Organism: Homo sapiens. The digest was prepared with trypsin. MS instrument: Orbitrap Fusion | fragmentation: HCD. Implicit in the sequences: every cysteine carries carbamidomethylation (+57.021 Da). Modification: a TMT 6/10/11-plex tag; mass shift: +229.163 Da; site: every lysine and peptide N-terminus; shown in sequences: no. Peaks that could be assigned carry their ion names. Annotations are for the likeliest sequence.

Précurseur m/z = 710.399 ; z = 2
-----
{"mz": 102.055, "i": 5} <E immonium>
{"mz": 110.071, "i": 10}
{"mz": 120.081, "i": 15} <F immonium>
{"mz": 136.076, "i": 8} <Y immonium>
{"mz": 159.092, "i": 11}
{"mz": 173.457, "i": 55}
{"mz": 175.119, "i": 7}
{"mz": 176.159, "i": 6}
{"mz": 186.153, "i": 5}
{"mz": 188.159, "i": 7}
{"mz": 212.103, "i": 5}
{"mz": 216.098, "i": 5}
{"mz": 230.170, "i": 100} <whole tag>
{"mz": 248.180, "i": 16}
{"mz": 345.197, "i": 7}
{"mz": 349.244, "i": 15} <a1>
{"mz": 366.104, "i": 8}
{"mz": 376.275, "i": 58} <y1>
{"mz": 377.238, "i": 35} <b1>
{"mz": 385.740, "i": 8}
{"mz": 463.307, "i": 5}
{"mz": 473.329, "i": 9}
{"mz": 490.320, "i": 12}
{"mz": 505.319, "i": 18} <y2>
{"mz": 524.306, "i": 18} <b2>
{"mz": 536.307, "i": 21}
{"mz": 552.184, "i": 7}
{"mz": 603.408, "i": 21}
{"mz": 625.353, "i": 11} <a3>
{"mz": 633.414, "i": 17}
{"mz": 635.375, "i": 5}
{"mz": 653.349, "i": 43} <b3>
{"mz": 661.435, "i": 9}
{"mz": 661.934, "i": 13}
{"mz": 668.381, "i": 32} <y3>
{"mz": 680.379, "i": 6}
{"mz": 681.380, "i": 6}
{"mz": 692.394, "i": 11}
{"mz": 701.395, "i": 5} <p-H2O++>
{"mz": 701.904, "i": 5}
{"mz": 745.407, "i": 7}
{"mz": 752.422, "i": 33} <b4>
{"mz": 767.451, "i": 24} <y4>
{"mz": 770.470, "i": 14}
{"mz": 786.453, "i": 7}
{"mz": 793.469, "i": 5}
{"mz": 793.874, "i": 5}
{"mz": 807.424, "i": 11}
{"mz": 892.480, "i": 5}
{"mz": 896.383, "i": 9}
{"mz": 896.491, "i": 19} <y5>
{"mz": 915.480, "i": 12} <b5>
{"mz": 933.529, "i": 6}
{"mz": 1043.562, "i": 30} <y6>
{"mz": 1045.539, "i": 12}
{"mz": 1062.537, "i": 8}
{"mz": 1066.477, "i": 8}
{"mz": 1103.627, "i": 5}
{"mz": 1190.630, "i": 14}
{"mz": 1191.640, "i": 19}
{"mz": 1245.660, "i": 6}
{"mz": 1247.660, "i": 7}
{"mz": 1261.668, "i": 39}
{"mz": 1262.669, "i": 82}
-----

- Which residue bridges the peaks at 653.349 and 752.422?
  The gap is 99.073, which matches valine (V), residue mass 99.068.

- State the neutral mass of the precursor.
  Take the m/z, subtract 1.00728, multiply what remains by 2, and you get 1418.783 Da.

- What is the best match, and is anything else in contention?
  1. FFEVYEK: 0.99

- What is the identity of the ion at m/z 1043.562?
  Assignment for m/z 1043.562: y6, i.e. the last 6 residues (FEVYEK), charge 1+.

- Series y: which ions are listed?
  y1, y2, y3, y4, y5 and y6.

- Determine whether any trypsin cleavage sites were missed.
  Zero missed sites.